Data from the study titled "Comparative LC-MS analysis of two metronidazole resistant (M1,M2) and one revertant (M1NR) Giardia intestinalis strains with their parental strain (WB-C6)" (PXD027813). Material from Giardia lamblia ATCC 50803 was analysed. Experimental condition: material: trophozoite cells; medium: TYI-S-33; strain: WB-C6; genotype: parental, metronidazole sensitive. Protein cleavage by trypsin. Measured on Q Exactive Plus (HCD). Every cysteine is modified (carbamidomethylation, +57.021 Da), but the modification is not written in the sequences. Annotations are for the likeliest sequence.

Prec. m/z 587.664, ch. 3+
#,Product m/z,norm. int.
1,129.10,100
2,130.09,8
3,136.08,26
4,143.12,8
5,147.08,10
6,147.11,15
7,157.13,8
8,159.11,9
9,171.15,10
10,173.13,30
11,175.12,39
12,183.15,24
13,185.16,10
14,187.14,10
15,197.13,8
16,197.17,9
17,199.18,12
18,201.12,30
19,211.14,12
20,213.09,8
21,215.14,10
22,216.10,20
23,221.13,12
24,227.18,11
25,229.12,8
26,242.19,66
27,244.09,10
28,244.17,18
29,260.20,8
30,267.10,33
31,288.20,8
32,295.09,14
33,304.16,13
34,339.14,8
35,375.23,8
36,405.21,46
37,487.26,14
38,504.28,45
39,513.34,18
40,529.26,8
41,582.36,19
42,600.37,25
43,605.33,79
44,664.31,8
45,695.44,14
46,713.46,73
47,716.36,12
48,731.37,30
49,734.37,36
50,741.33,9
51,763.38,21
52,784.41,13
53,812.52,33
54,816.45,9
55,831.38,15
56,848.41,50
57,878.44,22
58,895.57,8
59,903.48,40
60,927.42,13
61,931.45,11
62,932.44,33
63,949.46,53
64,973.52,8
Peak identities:
m/z 175.12: y1
m/z 304.16: y2
m/z 405.21: y3
m/z 504.28: y4
m/z 605.33: y5
m/z 734.37: y6
m/z 848.41: y7
m/z 949.46: y8
m/z 242.19: b2
m/z 513.34: b5
m/z 600.37: b6
m/z 713.46: b7
m/z 812.52: b8
m/z 716.36: y6-H2O
m/z 831.38: y7-NH3
m/z 931.45: y8-H2O
m/z 932.44: y8-NH3
m/z 582.36: b6-H2O
m/z 695.44: b7-H2O
m/z 895.57: b9-H2O
m/z 173.13: internal-SL-CO
m/z 187.14: internal-LT-CO
m/z 197.13: internal-LT-H2O
m/z 201.12: internal-SL
m/z 215.14: internal-LT
m/z 216.10: internal-TN
m/z 244.09: internal-NE
Candidates:
1. KLTAVSLVTNETVTER, 0.99
Molecular formula: C75H133N21O27
Theoretical neutral mass: 1759.9680 Da
Intensity explained: 58%
Bond coverage: 12 of 15
Source protein: NADH oxidase (GL50803_0033769, A0A644EYY1)
Measured neutral mass: 1759.970 Da